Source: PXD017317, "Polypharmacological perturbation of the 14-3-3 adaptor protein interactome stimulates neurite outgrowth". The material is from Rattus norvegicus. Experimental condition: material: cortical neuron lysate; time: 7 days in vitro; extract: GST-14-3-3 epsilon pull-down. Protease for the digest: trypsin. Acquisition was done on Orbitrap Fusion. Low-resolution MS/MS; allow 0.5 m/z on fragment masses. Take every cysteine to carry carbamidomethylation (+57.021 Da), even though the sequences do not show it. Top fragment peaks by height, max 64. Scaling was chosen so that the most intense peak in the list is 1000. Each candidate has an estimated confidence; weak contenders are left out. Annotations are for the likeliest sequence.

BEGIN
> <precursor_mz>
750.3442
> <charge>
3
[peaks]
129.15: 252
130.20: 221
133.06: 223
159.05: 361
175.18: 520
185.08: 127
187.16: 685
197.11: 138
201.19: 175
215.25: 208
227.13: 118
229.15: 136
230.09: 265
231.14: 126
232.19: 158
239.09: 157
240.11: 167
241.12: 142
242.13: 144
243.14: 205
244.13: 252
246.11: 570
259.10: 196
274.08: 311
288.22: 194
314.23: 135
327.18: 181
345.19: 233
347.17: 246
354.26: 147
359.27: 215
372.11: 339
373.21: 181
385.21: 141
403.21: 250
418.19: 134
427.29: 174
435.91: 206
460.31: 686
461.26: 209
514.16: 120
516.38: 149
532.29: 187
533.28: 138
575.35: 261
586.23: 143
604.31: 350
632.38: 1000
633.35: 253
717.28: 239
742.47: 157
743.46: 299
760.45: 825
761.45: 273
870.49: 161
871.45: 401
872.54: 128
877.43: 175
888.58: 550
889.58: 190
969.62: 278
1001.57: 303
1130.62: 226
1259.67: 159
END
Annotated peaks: y1 (175.18), y2 (246.11), y3 (359.27), y4 (460.31), y5 (575.35), y5++ (288.22), y6 (632.38), y7 (760.45), y8 (888.58), y9 (1001.57), y10 (1130.62), y11 (1259.67), b2 (187.16), b3 (244.13), b6 (604.31), b7 (717.28), b8 (877.43), y2-NH3 (229.15), y8-H2O (870.49), y8-NH3 (871.45), b6-H2O (586.23), a2 (159.05), a4 (345.19), y4 isotope (461.26), y6 isotope (633.35), y7 isotope (761.45), y8-NH3 isotope (872.54), y8 isotope (889.58)
Peptide: DAGECAICLEELQQGDTIAR
How sure: 99%
Runners-up: none found
Modified residues: only the fixed ones | Monoisotopic mass: 2248.0100 Da | Error: +0.3 ppm | Backbone bonds with an ion: 16 of 19 | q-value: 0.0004 | Neutral mass: 2248.011 Da